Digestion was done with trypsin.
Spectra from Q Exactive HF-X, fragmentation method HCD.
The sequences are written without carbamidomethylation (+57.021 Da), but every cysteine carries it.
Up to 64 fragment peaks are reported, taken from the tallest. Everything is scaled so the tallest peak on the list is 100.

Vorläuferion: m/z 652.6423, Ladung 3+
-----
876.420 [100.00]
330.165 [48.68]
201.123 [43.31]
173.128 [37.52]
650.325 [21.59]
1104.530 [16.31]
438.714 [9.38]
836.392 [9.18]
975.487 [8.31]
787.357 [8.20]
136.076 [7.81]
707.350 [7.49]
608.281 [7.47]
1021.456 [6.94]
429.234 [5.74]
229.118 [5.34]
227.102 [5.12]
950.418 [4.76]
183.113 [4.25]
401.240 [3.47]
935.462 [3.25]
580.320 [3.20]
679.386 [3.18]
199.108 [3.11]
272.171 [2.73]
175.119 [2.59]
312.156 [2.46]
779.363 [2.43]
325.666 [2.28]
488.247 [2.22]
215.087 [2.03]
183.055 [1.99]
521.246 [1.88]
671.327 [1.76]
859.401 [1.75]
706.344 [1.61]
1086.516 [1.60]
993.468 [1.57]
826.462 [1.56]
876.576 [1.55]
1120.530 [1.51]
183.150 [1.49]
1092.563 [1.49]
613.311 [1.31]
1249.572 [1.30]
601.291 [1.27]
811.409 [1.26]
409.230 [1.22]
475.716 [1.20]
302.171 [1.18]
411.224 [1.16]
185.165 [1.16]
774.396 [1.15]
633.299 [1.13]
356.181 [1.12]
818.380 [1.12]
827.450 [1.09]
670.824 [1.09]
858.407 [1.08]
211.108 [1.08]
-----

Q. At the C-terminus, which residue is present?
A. R, that is, arginine.

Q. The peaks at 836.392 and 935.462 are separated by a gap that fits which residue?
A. The gap equals 99.070 and corresponds to valine (V), which has a residue mass of 99.068.

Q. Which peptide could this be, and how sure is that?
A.
1. SRIEDADYAVEVSNMTR: 0.99

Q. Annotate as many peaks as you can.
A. Y immonium 136.076 | y1 175.119 | b8++ 475.716 | y4 521.246 | b5 601.291 | y5 608.281 | y6 707.350 | b7 787.357 | y7-H2O 818.380 | y7 836.392 | y8 935.462 | b8 950.418 | a9 993.468 | b9 1021.456 | b10 1120.530 | b11 1249.572
Apparently also in the isolation window: TVEVPEPSFGSR, 2+, precursor 652.83. Ions: b2 201.123 | b3 330.165 | b4 429.234 | y6 650.325 | y7 779.363 | y8 876.420 | y9 975.487 | y10 1104.530